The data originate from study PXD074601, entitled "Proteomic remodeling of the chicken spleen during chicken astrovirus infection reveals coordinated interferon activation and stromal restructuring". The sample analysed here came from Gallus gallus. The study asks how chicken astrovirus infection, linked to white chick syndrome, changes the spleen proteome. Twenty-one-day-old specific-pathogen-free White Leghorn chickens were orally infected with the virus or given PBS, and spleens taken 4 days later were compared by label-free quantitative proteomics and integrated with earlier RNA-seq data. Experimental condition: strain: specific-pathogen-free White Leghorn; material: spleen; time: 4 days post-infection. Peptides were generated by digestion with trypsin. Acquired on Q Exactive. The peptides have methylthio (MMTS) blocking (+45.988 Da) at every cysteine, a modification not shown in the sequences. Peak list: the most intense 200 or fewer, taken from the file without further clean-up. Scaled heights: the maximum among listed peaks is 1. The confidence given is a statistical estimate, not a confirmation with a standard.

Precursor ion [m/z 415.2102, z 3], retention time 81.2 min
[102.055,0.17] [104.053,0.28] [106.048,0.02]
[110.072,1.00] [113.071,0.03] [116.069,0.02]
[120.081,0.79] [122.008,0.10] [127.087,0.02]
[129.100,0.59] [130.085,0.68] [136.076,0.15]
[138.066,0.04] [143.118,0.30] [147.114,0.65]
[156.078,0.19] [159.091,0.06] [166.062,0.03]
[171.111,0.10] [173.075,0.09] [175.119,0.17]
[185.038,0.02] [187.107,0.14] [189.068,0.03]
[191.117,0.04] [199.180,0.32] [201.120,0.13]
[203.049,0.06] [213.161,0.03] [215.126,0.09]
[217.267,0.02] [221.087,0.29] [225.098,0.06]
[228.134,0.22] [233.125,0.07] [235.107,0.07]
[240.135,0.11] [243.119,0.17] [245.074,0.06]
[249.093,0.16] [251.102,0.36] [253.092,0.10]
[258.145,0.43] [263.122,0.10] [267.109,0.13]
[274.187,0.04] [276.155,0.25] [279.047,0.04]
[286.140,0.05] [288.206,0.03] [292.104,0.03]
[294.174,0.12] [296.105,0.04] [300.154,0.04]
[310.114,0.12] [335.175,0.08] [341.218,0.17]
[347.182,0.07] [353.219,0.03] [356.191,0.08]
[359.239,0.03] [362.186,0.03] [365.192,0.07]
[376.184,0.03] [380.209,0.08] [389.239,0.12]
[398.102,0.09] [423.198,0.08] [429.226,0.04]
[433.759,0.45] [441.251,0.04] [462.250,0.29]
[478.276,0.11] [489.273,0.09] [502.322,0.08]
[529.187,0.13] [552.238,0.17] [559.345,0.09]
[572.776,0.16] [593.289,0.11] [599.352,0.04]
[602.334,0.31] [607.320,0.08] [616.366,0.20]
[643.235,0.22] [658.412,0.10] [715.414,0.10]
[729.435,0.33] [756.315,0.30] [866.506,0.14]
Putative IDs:
1) VCEHLNLLEK (confidence 99%)
Modified residues: only the fixed ones; Elemental formula: C53H90N14O16S2; Error: -1.0 ppm; Bonds covered: 7 of 9; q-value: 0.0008; Measured neutral mass: 1242.609 Da; Order not fixed by the main ion series: C2-E3, H4-L5
Peak assignments: 147.114 y1; 276.155 y2; 389.239 y3; 502.322 y4; 616.366 y5; 866.506 y7; 433.759 y7^2+; 572.776 y9^2+; 129.100 y1-H2O; 130.085 y1-NH3; 258.145 y2-H2O; 489.273 y8-H2O^2+; 341.218 int. LNL; 365.192 int. HLN; 478.276 int. HLNL; 529.187 int. CEHL; 102.055 imm. E; 110.072 imm. H